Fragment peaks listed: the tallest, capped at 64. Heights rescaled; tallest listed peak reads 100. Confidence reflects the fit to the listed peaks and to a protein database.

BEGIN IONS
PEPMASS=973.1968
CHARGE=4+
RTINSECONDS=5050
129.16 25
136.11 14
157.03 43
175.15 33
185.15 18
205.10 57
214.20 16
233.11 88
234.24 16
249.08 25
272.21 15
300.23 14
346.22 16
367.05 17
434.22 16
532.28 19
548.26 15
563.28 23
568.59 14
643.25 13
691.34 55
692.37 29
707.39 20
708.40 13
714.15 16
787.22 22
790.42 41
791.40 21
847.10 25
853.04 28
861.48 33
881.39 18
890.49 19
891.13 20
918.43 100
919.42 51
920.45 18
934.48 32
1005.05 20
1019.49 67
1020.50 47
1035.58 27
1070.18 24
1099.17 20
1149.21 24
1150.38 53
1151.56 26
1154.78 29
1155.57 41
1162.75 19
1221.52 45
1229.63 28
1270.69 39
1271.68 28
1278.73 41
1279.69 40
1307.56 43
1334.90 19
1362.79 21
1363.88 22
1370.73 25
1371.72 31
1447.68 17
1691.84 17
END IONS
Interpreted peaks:
y1-H2O: 157.03
y1: 175.15
a2: 205.10
b2: 233.11
b3: 346.22
y3: 434.22
b5: 532.28
y4: 563.28
y5: 691.34
y5 isotope: 692.37
y6: 790.42
y6 isotope: 791.40
b25(3+): 853.04
y7: 861.48
b8 or b26(3+): 890.49
y8: 918.43
y8 isotope: 919.42
y20(2+): 1005.05
y9: 1019.49
y9 isotope: 1020.50
y10: 1150.38
y10 isotope: 1151.56
y11: 1221.52
b25(2+): 1278.73
b27(2+): 1370.73
y17: 1691.84
Candidate sequences:
#1 TMIGEPM[Oxidation]NFVHLTHIGSGEMGAGDGLAMTGAVQEQMR [0.80]
#2 TM[Oxidation]IGEPMNFVHLTHIGSGEMGAGDGLAMTGAVQEQMR [0.10]
#3 TMIGEPMNFVHLTHIGSGEM[Oxidation]GAGDGLAMTGAVQEQMR [0.05]
The peaks do not settle the modification site.
Protein: CDC42 small effector protein 1 (CDC42SE1, Q9NRR8) | Species: Homo sapiens

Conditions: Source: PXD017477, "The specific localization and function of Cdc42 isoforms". Organism: Homo sapiens. Recorded for this sample: strain: HEK; material: cell lysate; extract: GFP-Trap immunoprecipitation, on-bead trypsin/LysC digest; time: 2 days after transfection. Proteolysis: trypsin. Spectra from Orbitrap Fusion, fragmentation method HCD. Fragment tolerance: 0.5 m/z.